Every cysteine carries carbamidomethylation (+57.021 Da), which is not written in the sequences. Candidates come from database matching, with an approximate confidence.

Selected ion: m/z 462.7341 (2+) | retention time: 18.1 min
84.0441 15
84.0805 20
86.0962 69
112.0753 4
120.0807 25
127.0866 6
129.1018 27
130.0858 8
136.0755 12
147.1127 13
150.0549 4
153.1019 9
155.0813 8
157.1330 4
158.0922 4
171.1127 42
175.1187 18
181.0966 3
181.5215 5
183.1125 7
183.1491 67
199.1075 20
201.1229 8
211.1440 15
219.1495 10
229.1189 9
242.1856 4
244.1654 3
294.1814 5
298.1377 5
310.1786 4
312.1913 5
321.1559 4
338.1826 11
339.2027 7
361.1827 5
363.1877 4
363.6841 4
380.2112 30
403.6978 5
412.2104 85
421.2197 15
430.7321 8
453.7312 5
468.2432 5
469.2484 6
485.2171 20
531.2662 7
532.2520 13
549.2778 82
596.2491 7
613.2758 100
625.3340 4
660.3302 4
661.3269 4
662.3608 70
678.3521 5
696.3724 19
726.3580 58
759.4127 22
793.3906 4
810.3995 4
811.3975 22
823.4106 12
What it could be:
1. TPIQM[+15.9949]YR, secure
Elemental formula: C40H65N11O12S | Monoisotopic mass: 923.4535 Da | Mass error: +0.2 ppm | Share of listed intensity explained: 74% | Bonds covered: 6 of 6 | Protein's organism: Pisum sativum | Residues the ladder does not order: none
Peak labels: immonium Q-NH3 at 84.04; immonium L/I at 86.10; immonium Y at 136.08; y1-NH3 at 158.09; a2 at 171.11; y1 at 175.12; b2-H2O at 181.10; internal PI-CO at 183.15; b2 at 199.11; internal PI at 211.14; b3-H2O at 294.18; b3 at 312.19; y2-NH3 at 321.16; y2 at 338.18; internal PIQ at 339.20; y5(2+) at 363.68; y6-CH4SO(2+) at 380.21; y6-NH3(2+) at 403.70; y6(2+) at 412.21; y3-CH4SO at 421.22; precursor-CH4SO(2+) at 430.73; precursor-H2O(2+) at 453.73; y3 at 485.22; y4-CH4SO at 549.28; y4-NH3 at 596.25; y4 at 613.28; y5-CH4SO at 662.36; y5 at 726.36; y6-CH4SO at 759.41; y6 at 823.41

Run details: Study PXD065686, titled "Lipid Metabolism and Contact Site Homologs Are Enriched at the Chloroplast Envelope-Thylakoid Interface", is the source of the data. The sample material stems from Lathyrus oleraceus. Recorded for this sample: material: chloroplast membrane fraction; extract: sucrose gradient membrane fraction, in-gel tryptic digest. The digestion used trypsin. Which instrument? Orbitrap Eclipse.